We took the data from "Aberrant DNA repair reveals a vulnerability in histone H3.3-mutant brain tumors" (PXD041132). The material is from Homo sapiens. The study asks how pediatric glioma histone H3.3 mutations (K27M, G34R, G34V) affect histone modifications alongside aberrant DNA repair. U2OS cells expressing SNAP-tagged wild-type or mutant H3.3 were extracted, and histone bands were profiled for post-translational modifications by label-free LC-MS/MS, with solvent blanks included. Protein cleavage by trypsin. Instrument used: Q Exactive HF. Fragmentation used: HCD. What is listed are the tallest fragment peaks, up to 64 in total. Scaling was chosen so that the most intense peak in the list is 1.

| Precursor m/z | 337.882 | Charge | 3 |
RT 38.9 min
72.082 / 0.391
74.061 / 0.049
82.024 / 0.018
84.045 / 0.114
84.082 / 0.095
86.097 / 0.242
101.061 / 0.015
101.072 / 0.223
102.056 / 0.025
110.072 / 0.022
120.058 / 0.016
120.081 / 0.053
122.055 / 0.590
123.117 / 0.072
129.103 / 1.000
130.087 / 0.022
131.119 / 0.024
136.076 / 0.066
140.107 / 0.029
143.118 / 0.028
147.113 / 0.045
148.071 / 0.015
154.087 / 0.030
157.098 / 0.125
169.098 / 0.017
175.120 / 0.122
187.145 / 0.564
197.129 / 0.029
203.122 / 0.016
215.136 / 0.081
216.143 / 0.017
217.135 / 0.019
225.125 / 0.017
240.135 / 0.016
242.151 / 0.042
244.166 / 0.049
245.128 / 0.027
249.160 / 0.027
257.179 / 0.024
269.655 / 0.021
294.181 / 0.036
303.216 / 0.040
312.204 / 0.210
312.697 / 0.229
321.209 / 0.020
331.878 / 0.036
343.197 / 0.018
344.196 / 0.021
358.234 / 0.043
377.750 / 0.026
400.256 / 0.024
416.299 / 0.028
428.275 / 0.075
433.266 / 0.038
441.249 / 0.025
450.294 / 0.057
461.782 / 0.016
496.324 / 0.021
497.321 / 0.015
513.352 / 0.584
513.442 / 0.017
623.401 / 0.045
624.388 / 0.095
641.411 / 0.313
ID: GVTIQPLKR (99%)
PTMs: none | Elemental formula: C45H82N14O12 | Backbone bonds with an ion: 7 of 8 | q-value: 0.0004 | Protein's organism: Homo sapiens
Marked peaks: {"72.08": "V immonium", "74.06": "T immonium", "84.05": "Q-NH3 immonium", "84.08": "K-NH3 immonium", "86.10": "L/I immonium", "101.07": "Q immonium", "129.10": "a2", "157.10": "b2", "175.12": "y1", "240.14": "b3-H2O", "242.15": "internal IQ", "257.18": "y4²⁺", "303.22": "y2", "312.70": "y5-NH3²⁺", "321.21": "y5²⁺", "331.88": "precursor-H2O³⁺", "343.20": "internal TIQ", "377.75": "y6²⁺", "416.30": "y3", "428.28": "y7²⁺", "496.32": "y4-NH3", "513.35": "y4", "624.39": "y5-NH3", "641.41": "y5"}